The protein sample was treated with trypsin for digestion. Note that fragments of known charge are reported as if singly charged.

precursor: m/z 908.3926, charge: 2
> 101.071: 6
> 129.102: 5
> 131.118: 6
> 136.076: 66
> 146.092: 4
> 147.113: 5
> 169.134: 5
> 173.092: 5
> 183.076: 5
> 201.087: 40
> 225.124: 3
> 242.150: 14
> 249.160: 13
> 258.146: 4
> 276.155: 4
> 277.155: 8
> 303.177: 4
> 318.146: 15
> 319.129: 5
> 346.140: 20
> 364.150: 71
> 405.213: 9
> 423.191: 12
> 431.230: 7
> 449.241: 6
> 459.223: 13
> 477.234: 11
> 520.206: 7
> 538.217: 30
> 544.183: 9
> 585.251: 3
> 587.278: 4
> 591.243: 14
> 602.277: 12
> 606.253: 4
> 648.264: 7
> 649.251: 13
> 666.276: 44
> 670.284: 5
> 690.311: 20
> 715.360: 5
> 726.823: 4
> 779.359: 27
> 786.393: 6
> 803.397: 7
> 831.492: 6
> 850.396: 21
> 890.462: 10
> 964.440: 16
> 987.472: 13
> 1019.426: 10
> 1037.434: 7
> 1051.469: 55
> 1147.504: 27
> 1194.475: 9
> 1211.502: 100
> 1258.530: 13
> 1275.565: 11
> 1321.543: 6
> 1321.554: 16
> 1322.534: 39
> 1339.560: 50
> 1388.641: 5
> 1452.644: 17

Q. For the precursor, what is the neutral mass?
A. 1814.771 Da, obtained as 2 × (m/z − 1.00728).

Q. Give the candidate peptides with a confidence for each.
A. EAYLQC(+57.02)SNAIQDM(+15.99)EK (confidence 0.90)

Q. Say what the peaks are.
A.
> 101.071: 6 [immonium Q]
> 129.102: 5 [y1-H2O]
> 131.118: 6 [none]
> 136.076: 66 [immonium Y]
> 146.092: 4 [none]
> 147.113: 5 [y1]
> 169.134: 5 [none]
> 173.092: 5 [a2]
> 183.076: 5 [b2-H2O]
> 201.087: 40 [b2]
> 225.124: 3 [none]
> 242.150: 14 [internal LQ]
> 249.160: 13 [internal YL-CO]
> 258.146: 4 [y2-H2O]
> 276.155: 4 [y2]
> 277.155: 8 [internal YL]
> 303.177: 4 [none]
> 318.146: 15 [none]
> 319.129: 5 [none]
> 346.140: 20 [b3-H2O]
> 364.150: 71 [b3]
> 405.213: 9 [internal YLQ]
> 423.191: 12 [y3]
> 431.230: 7 [none]
> 449.241: 6 [a4]
> 459.223: 13 [b4-H2O]
> 477.234: 11 [b4]
> 520.206: 7 [y4-H2O]
> 538.217: 30 [y4]
> 544.183: 9 [none]
> 585.251: 3 [none]
> 587.278: 4 [b5-H2O]
> 591.243: 14 [none]
> 602.277: 12 [y5-CH4SO]
> 606.253: 4 [y10^2]
> 648.264: 7 [y5-H2O]
> 649.251: 13 [y5-NH3]
> 666.276: 44 [y5]
> 670.284: 5 [y11^2]
> 690.311: 20 [none]
> 715.360: 5 [y6-CH4SO]
> 726.823: 4 [y12^2]
> 779.359: 27 [y6]
> 786.393: 6 [y7-CH4SO]
> 803.397: 7 [none]
> 831.492: 6 [none]
> 850.396: 21 [y7]
> 890.462: 10 [none]
> 964.440: 16 [y8]
> 987.472: 13 [y9-CH4SO]
> 1019.426: 10 [b9-H2O]
> 1037.434: 7 [b9]
> 1051.469: 55 [y9]
> 1147.504: 27 [y10-CH4SO]
> 1194.475: 9 [y10-NH3]
> 1211.502: 100 [y10]
> 1258.530: 13 [none]
> 1275.565: 11 [y11-CH4SO]
> 1321.543: 6 [none]
> 1321.554: 16 [y11-H2O]
> 1322.534: 39 [y11-NH3]
> 1339.560: 50 [y11]
> 1388.641: 5 [y12-CH4SO]
> 1452.644: 17 [y12]

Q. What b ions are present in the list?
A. b2, b3, b4 and b9.

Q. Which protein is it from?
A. Guanylate-binding protein 5 (LOC107760512, A0A1S3X240, Nicotiana tabacum), residues 431 to 445 (shared; other genes: 1).

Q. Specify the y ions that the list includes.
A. y1, y2, y3, y4, y5, y6, y7, y8, y9, y10, y11 and y12.